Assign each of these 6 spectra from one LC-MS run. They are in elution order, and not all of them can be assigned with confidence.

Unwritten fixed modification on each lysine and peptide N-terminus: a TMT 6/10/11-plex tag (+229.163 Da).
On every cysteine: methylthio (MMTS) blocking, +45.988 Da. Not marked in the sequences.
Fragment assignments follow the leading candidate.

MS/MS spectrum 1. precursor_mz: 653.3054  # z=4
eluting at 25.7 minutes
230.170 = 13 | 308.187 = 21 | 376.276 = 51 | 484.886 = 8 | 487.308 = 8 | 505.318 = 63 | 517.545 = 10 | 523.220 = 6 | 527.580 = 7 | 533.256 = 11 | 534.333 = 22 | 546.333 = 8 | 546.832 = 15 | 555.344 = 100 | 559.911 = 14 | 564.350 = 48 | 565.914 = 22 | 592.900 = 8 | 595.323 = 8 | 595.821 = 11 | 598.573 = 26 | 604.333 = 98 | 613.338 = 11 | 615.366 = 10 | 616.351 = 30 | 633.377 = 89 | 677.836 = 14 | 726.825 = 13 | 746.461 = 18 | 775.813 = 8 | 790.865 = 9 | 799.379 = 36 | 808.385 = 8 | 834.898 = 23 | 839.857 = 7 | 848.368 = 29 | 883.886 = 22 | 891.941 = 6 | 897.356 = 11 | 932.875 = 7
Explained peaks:
mz,ion
376.276,y_1
505.318,y_2
633.377,y_3
746.461,y_4
775.813,b_11 2+
517.545,b_11 3+
897.356,b_13 2+
598.573,b_13 3+
932.875,b_14 2+
487.308,y_2-H2O
615.366,y_3-H2O
616.351,y_3-NH3
308.187,y_3-H2O 2+
726.825,b_11-H3PO4 2+
848.368,b_13-H3PO4 2+
883.886,b_14-H3PO4 2+
230.170,whole tag
Match: SRSS(+79.97)S(+79.97)RAEANDQDAIQEK (20%); SRS(+79.97)SS(+79.97)RAEANDQDAIQEK (20%); S(+79.97)RSSS(+79.97)RAEANDQDAIQEK (15%); SRS(+79.97)S(+79.97)SRAEANDQDAIQEK (10%)
Precursor neutral mass: 2609.192 Da

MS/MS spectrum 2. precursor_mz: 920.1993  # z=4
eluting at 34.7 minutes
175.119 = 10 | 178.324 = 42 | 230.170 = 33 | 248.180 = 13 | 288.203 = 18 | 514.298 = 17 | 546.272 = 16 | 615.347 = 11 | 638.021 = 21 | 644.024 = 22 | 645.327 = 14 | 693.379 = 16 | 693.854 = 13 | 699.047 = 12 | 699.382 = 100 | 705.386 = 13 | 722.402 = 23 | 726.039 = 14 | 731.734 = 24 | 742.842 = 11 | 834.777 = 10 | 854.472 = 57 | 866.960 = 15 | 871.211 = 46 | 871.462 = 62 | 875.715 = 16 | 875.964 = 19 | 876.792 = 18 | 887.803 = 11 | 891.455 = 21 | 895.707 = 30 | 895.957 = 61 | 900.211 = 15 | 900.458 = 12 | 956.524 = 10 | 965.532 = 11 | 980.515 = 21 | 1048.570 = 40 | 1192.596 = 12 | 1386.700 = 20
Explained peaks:
mz,ion
175.119,y_1
288.203,y_2
514.298,y_4
615.347,y_5
854.472,y_8
742.842,y_14 2+
546.272,b_3
965.532,b_12 2+
644.024,b_12 3+
980.515,y_10-H3PO4
1192.596,y_12-H3PO4
645.327,y_13-H3PO4 2+
1386.700,y_14-H3PO4
693.854,y_14-H3PO4 2+
956.524,b_12-H2O 2+
1048.570,b_14-H3PO4 2+
895.707,p-H3PO4 4+
230.170,whole tag
895.957,p-H3PO4 4+ M+1
Match: NSDNAPEKGNKSPS(+79.97)PPPDGS(+79.97)PAATPEIR (70%); NSDNAPEKGNKS(+79.97)PSPPPDGS(+79.97)PAATPEIR (15%)
From protein: Bridging integrator 1 (Bin1, A0AAQ4VMS1) | Protein positions: 269-296 | Precursor neutral mass: 3676.768 Da

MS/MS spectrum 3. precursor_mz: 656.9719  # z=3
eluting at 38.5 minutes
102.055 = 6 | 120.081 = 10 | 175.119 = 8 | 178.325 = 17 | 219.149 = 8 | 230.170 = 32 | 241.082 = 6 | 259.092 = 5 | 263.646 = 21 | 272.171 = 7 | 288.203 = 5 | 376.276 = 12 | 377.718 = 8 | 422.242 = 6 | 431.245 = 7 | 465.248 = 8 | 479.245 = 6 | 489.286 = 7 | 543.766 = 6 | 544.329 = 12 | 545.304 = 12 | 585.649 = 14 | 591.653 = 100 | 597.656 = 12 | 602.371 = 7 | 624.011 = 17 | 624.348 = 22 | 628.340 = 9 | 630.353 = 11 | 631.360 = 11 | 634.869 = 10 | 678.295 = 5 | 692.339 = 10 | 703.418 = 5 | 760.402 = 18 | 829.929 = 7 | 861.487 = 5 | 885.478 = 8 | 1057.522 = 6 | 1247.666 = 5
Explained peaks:
mz,ion
175.119,y_1
489.286,b_3
602.371,b_4
703.418,b_5
861.487,b_7
1247.666,b_11
230.170,whole tag
Match: TASLTSAASIDGS(+79.97)RS(+79.97)R (55%); TASLTSAAS(+79.97)IDGS(+79.97)RSR (15%); TASLTSAAS(+79.97)IDGSRS(+79.97)R (15%)
From protein: Protein NDRG2 (Ndrg2, Q9QYG0) | Protein positions: 330-345 | Precursor neutral mass: 1967.894 Da

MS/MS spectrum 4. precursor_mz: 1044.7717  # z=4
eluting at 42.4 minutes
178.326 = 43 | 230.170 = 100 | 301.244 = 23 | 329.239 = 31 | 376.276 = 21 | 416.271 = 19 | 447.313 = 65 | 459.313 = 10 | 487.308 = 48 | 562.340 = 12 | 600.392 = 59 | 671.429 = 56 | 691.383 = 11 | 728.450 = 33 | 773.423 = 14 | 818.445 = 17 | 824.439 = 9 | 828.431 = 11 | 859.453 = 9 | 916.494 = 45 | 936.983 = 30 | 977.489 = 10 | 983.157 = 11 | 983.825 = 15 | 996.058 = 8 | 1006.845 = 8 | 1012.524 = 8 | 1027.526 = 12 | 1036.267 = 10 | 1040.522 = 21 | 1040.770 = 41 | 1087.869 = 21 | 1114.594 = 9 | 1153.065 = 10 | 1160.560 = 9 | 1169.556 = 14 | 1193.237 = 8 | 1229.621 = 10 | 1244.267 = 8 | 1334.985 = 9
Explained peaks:
mz,ion
376.276,y_1
447.313,y_2
562.340,y_3
691.383,y_4
916.494,y_6
1160.560,y_8
936.983,y_12 2+
983.157,y_19 3+
329.239,b_1
416.271,b_2
487.308,b_3
600.392,b_4
671.429,b_5
728.450,b_6
1114.594,b_10
1229.621,b_11
1027.526,y_7-H2O
301.244,a_1
459.313,a_3
1040.522,p-NH3 4+
828.431,internal-PEKED
230.170,whole tag
1040.770,p-NH3 4+ M+1
Match: VSALAGPSSDDENEEESKPEKEDEPQEDAK (99%)
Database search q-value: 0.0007 | From protein: E3 ubiquitin-protein ligase HECTD1 (Hectd1, Q69ZR2) | Protein positions: 625-654 | Precursor neutral mass: 4175.058 Da

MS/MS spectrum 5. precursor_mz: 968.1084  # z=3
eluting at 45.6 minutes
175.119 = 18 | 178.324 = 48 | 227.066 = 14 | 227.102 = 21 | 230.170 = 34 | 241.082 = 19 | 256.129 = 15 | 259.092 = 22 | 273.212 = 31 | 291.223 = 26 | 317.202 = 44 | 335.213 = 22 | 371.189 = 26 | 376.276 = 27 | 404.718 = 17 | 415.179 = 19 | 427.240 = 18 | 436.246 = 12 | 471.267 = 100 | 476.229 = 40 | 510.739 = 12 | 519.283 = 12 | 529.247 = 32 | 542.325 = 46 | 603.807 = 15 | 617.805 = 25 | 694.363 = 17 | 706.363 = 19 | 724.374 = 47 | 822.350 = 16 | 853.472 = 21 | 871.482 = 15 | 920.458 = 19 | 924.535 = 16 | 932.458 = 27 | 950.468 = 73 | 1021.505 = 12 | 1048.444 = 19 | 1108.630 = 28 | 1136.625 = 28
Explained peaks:
mz,ion
175.119,y_1
471.267,y_5
822.350,y_8
1048.444,y_10
317.202,b_1
476.229,b_6 2+
617.805,b_9 2+
724.374,y_8-H3PO4
950.468,y_10-H3PO4
1021.505,y_11-H3PO4
542.325,b_3-H3PO4
853.472,b_6-H3PO4
427.240,b_6-H3PO4 2+
510.739,b_7-H2O 2+
519.283,b_8-H3PO4 2+
1136.625,b_9-H3PO4
227.102,internal-PE
256.129,internal-PAS
230.170,whole tag
Match: SRS(+79.97)PVDSPVPASM(+15.99)FAPEPSS(+79.97)PGAAR (65%); S(+79.97)RSPVDSPVPASM(+15.99)FAPEPSS(+79.97)PGAAR (10%); SRS(+79.97)PVDSPVPASM(+15.99)FAPEPS(+79.97)SPGAAR (5%)
From protein: GTP-binding protein 1 (Gtpbp1, O08582) | Protein positions: 6-30 | Precursor neutral mass: 2901.303 Da

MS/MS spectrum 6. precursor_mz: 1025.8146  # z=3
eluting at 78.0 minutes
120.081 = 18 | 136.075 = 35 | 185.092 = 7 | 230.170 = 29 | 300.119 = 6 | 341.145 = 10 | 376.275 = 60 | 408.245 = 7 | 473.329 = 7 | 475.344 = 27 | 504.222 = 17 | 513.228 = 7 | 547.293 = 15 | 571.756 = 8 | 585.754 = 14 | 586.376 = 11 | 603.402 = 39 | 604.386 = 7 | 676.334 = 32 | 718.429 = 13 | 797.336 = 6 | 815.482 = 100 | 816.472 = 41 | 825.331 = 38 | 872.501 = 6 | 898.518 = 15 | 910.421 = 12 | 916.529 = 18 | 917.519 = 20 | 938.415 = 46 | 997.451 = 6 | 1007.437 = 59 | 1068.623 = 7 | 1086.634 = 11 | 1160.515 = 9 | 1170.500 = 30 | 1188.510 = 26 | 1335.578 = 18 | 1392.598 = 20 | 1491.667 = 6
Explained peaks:
mz,ion
376.275,y_1
475.344,y_2
603.402,y_3
718.429,y_4
815.482,y_5
408.245,y_5 2+
916.529,y_6
1086.634,y_8
547.293,b_3
676.334,b_4
825.331,b_5
938.415,b_6
1188.510,b_8
1335.578,b_9
1392.598,b_10
1491.667,b_11
586.376,y_3-NH3
898.518,y_6-H2O
1068.623,y_8-H2O
1007.437,b_7-H2O
1170.500,b_8-H2O
797.336,a_5
910.421,a_6
1160.515,a_8
341.145,internal-PDQ
120.081,imm(F)
136.075,imm(Y)
230.170,whole tag
Match: STEECLSYFGVS(+79.97)ETTGLTPDQVK (40%); STEECLSYFGVSET(+79.97)TGLTPDQVK (30%); STEECLSYFGVSETT(+79.97)GLTPDQVK (25%); STEECLSYFGVSETTGLT(+79.97)PDQVK (5%)
From protein: Sarcoplasmic/endoplasmic reticulum calcium ATPase 1 (Atp2a1, Q8R429) | Protein positions: 8-30 | Precursor neutral mass: 3074.422 Da

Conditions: The sample was sourced from Mus musculus. Experimental condition: strain: C57BL/6J; material: quadriceps muscle; extract: TiO2 phosphopeptide enrichment (acetyl-lysine flow-through); sex: male; mixed groups: young, aged, aged + Corylin, pooled reference. The digest was prepared with trypsin. Data were collected on Orbitrap Fusion Lumos.